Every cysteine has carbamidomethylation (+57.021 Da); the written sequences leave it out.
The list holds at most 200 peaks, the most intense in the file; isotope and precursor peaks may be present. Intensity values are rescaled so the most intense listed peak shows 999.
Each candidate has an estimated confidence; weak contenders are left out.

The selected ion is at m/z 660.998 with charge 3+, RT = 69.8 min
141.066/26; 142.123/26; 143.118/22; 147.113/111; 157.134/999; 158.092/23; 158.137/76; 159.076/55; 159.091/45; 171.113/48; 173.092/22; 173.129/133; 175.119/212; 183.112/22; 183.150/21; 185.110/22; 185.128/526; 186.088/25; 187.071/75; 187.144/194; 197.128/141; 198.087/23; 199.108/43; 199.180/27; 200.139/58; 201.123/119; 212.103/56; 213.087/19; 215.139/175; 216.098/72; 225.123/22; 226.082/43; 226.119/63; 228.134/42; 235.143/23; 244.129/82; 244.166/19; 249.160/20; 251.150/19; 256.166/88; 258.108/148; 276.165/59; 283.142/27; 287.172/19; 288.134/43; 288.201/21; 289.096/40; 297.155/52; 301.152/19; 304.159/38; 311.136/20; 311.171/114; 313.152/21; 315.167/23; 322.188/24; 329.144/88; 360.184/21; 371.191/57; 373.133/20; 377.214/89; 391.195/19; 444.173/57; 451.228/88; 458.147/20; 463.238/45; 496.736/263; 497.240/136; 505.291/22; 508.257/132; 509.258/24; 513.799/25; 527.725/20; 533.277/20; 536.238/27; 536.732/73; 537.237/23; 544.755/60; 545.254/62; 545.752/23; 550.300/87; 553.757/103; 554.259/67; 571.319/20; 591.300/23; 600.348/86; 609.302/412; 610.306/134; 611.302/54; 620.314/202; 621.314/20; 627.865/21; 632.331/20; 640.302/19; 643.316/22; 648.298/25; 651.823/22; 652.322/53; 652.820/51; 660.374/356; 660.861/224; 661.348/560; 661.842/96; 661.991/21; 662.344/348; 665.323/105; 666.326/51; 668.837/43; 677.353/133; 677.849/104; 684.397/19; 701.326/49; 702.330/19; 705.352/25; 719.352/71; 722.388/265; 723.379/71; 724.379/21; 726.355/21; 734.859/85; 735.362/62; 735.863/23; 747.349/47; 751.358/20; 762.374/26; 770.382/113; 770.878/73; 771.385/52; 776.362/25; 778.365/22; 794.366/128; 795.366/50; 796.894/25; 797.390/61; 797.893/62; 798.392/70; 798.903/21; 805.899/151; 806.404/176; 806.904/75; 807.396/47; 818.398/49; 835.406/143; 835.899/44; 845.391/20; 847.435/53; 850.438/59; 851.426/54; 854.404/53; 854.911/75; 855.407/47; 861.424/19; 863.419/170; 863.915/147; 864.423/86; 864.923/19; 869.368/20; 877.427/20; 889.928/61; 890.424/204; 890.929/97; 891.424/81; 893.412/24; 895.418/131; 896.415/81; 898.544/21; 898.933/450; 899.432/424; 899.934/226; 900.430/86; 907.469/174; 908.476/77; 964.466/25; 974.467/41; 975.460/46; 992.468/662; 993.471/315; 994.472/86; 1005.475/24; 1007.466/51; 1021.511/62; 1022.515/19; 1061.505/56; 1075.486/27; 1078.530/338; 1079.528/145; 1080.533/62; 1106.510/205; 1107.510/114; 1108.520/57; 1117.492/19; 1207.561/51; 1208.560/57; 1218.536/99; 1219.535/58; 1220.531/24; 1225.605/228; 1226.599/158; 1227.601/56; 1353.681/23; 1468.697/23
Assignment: AIADAADKFGNGQITMTTR
Match confidence: near certain, 99%
PTMs: none | Molecular formula: C83H137N25O29S | Explained intensity: 52% | Cleavages seen: 17 of 18
Fragment matches:
  157.134 a2
  185.128 b2
  898.933 y17 2+
  899.432 y17 2+ isotope
  609.302 y5
  1078.530 y10
  722.388 y6
  1225.605 y11
  899.934 y17 2+ 2nd isotope
  175.119 y1
  187.144 int. IT-CO
  806.404 y15 2+ isotope
  215.139 int. IT
  907.469 y8
  863.419 y16 2+
  1226.599 y11 isotope
  805.899 y15 2+
  258.108 int. ADA
  863.915 y16 2+ isotope
  1079.528 y10 isotope
  197.128 int. IT-H2O
  610.306 y5 isotope
  677.353 y12 2+
  508.257 y4
  895.418 b18-NH3 2+
  794.366 b16-NH3 2+
  770.382 y14 2+
  677.849 y12 2+ isotope
  377.214 y3
  329.144 int. ADAA
  256.166 b3
  864.423 y16 2+ 2nd isotope
  900.430 y17 2+ 3rd isotope
  734.859 y13 2+
  244.129 int. DK
  908.476 y8 isotope
  158.137 a2 isotope
  806.904 y15 2+ 2nd isotope
  854.911 y16-NH3 2+
  187.071 int. AD
  770.878 y14 2+ isotope
  798.392 y15-NH3 2+ 2nd isotope
  735.362 y13 2+ isotope
  1021.511 y9
  1080.533 y10 2nd isotope
  797.893 y15-NH3 2+ isotope
  889.928 y17-H2O 2+
  797.390 y15-NH3 2+
  850.438 y7
  276.165 y2
  371.191 b4
  1208.560 y11-NH3
  1227.601 y11 2nd isotope
  1061.505 y10-NH3
  159.076 int. AD-CO
  854.404 y16-H2O 2+
  771.385 y14 2+ 2nd isotope
  855.407 y16-NH3 2+ isotope
  668.837 y12-NH3 2+
  186.088 int. GQ
  705.352 y6-NH3
  796.894 y15-H2O 2+
  509.258 y4 isotope
  735.863 y13 2+ 2nd isotope
  315.167 int. ADK
  591.300 y5-H2O
  158.092 y1-NH3
  1353.681 y12
  360.184 y3-NH3
  726.355 y13-NH3 2+
  373.133 int. DAAD
  391.195 int. DKF
  1022.515 y9 isotope
  864.923 y16 2+ 3rd isotope

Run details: Cleaved with trypsin.